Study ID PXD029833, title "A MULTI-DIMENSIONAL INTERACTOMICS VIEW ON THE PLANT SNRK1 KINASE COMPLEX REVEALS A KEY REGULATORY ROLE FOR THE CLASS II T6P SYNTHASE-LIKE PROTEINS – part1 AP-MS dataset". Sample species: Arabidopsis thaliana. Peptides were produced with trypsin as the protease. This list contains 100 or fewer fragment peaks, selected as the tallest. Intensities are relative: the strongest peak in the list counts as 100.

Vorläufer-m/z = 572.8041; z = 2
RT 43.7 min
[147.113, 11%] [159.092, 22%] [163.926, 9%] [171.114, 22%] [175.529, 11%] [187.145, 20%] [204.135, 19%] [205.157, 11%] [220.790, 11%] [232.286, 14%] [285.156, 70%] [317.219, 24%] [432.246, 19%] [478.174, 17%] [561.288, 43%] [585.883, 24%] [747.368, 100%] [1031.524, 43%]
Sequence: LGNLWEDLGK
Confidence: very high
Modifications: none
Monoisotopic mass: 1143.5924 Da
Share of listed intensity explained: 76%
Bond coverage: 9 of 9
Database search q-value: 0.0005
Organism: Arabidopsis thaliana
Measured neutral mass: 1143.594 Da
Fragment assignments: 147.113 (y1) | 204.135 (y2) | 317.219 (y3) | 432.246 (y4) | 561.288 (y5) | 747.368 (y6) | 1031.524 (y9) | 171.114 (b2) | 285.156 (b3) | 159.092 (imm W)